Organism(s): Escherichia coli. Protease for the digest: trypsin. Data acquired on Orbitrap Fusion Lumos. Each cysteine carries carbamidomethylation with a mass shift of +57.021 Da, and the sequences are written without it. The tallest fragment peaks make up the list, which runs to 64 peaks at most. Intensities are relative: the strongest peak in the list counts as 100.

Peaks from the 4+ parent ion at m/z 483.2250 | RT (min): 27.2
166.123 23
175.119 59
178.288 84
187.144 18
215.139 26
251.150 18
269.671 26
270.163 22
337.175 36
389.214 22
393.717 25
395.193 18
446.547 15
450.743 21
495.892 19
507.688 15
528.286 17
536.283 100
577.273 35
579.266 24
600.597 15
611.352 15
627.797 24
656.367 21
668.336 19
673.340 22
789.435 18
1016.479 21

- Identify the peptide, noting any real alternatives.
  IQDATM[+15.9949]THDDLHFVDR
Estimated probability: 0.99

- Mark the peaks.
  175.119 (y1), 251.150 (int. LH), 337.175 (y5^2+), 389.214 (y3), 393.717 (y6^2+), 536.283 (y4), 577.273 (y9^2+), 627.797 (y10^2+), 673.340 (y5), 1016.479 (y8)

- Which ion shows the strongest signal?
  mz=536.283; ion=y4; description=the last 4 residues (FVDR), charge 1+